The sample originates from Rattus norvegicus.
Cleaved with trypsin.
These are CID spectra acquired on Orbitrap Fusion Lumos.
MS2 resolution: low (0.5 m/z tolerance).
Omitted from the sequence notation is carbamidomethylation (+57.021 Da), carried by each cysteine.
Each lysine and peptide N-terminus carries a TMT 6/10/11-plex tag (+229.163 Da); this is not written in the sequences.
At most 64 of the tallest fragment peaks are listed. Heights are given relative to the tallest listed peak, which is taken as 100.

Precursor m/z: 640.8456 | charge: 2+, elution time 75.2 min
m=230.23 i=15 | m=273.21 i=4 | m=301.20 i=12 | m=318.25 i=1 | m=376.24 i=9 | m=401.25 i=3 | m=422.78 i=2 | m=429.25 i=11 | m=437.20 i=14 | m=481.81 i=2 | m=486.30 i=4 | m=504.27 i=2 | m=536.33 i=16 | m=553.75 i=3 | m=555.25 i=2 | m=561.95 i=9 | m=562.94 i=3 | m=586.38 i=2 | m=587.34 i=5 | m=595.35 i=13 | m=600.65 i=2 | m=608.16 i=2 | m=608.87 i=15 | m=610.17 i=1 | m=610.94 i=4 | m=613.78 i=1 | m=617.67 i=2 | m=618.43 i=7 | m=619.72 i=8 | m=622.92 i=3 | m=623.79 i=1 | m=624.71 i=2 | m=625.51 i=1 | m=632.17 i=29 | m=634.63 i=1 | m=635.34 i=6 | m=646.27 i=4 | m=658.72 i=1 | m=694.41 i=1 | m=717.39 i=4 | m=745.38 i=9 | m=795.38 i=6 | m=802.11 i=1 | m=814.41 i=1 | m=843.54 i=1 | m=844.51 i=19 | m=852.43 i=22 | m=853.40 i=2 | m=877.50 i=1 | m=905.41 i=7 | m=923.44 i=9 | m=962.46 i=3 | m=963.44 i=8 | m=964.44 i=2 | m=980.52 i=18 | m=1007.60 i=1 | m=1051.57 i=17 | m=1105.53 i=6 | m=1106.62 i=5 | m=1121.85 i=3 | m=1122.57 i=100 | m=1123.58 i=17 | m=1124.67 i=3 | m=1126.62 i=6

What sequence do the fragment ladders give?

Neutral mass 1279.677 Da (precursor m/z 640.8456, 2+).

y ions, from the C-terminus, starting at water plus a proton (19.018):
y1 376.24: +357.22 = K(+229.16)
y2 536.33: +160.09 = C(+57.02)
y3 635.34: +99.01 = V
y4 795.38: +160.04 = C(+57.02)
y5 852.43: +57.05 = G
y6 980.52: +128.09 = Q
From the last y ion to the whole peptide (MH+): 300.16 = A with the terminal +229.16

b series (read from the N-terminus; start 1.007, a proton):
b1 301.20: +300.19 = A with the terminal +229.16
b2 429.25: +128.05 = Q
b3 486.30: +57.05 = G
b4 646.27: +159.97 = C(+57.02)
b5 745.38: +99.11 = V
b6 905.41: +160.03 = C(+57.02)
The whole peptide (MH+ - H2O) lies 357.26 above the last b ion, matching K(+229.16)

The spectrum is assigned to AQGCVCK, calculated mass 1279.678 Da.

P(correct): 0.99
Ions assigned:
273.21 a1
301.20 b1
376.24 y1
401.25 a2
429.25 b2
486.30 b3
536.33 y2
632.17 prec-H2O²⁺
635.34 y3
646.27 b4
717.39 a5
745.38 b5
795.38 y4
852.43 y5
853.40 y5 13C
905.41 b6
962.46 y6-H2O
963.44 y6-NH3
964.44 y6-NH3 13C
980.52 y6